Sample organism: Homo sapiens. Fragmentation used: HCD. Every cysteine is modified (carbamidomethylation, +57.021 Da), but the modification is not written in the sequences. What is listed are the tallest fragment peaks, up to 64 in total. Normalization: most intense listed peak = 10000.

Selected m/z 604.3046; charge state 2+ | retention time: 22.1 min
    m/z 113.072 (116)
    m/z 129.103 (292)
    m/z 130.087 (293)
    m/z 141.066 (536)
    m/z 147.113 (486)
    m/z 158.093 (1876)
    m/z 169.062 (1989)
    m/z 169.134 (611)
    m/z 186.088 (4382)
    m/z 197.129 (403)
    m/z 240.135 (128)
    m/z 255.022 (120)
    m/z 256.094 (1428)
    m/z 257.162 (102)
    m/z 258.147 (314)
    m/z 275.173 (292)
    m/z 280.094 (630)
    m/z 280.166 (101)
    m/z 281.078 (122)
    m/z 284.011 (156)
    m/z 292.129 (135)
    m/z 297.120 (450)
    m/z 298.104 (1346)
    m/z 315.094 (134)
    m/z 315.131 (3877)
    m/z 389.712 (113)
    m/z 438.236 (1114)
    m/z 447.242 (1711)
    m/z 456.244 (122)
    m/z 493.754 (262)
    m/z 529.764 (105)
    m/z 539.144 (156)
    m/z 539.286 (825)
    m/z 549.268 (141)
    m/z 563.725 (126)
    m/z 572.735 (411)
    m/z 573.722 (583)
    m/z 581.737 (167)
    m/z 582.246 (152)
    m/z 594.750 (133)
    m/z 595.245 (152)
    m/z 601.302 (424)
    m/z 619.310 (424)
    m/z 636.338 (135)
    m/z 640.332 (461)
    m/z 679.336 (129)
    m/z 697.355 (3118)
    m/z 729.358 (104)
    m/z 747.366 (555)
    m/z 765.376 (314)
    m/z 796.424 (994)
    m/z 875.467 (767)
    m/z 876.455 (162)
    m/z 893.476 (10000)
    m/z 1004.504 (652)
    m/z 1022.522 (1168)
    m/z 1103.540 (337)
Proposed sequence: NAEPVGTTYQK [almost certain]
Chemical formula: C52H82N14O19; Calculated mass: 1206.5881 Da; Intensity explained: 83%; Bond coverage: 9 of 10
Explained peaks: 147.113 is y1 | 275.173 is y2 | 438.236 is y3 | 539.286 is y4 | 640.332 is y5 | 697.355 is y6 | 796.424 is y7 | 893.476 is y8 | 447.242 is y8²⁺ | 1022.522 is y9 | 186.088 is b2 | 315.131 is b3 | 129.103 is y1-H2O | 130.087 is y1-NH3 | 257.162 is y2-H2O | 258.147 is y2-NH3 | 389.712 is y7-H2O²⁺ | 875.467 is y8-H2O | 876.455 is y8-NH3 | 1004.504 is y9-H2O | 169.062 is b2-NH3 | 297.120 is b3-H2O | 298.104 is b3-NH3 | 158.093 is a2 | 169.134 is int(PV-CO) | 197.129 is int(PV) | 292.129 is int(YQ) | 456.244 is int(PVGTT) | 619.310 is int(PVGTTY)